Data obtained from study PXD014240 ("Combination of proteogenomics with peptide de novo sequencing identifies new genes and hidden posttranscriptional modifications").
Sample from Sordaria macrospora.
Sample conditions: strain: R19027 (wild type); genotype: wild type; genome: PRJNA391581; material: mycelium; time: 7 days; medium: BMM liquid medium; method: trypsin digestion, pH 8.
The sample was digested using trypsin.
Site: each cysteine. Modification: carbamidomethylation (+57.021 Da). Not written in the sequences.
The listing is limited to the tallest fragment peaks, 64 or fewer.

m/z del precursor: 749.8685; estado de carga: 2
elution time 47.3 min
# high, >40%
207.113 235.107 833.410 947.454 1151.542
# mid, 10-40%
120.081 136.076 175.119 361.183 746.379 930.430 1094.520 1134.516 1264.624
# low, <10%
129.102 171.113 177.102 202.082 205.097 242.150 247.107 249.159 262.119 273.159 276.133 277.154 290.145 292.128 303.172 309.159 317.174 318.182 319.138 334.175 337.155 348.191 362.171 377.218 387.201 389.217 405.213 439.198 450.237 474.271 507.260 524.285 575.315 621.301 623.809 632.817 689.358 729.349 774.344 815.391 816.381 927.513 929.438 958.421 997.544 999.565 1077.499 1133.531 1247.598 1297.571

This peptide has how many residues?
Number of residues: 14.

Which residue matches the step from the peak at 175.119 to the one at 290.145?
Gap: 115.026 | Match: aspartate (D) | Residue mass: 115.027

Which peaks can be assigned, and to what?
175.12 y(1), 290.15 y(2), 361.18 y(3), 474.27 y(4), 575.32 y(5), 689.36 y(6), 746.38 y(7), 833.41 y(8), 947.45 y(9), 1094.52 y(10), 1151.54 y(11), 1264.62 y(12), 632.82 y(12)^2, 235.11 b(2), 348.19 b(3), 405.21 b(4), 729.35 y(7)-NH3, 816.38 y(8)-NH3, 929.44 y(9)-H2O, 930.43 y(9)-NH3, 1077.50 y(10)-NH3, 1133.53 y(11)-H2O, 1134.52 y(11)-NH3, 1247.60 y(12)-NH3, 623.81 y(12)-H2O^2, 387.20 b(4)-H2O, 207.11 a(2), 377.22 a(4), 171.11 internal LG, 177.10 internal GF-CO, 202.08 internal NS, 205.10 internal GF, 249.16 internal YL-CO, 262.12 internal FN, 277.15 internal YL, 318.18 internal LGF, 319.14 internal GFN, 334.18 internal YLG, 120.08 Imm-F, 136.08 Imm-Y

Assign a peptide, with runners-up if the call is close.
#1 AYLGFNSGNTLADR, probability 99%

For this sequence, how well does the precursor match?
The calculated m/z comes out at 749.8679, for an error of +0.8 ppm.

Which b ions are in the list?
b2, b3 and b4.

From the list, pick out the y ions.
y1, y2, y3, y4, y5, y6, y7, y8, y9, y10, y11 and y12.

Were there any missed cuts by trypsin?
It has none.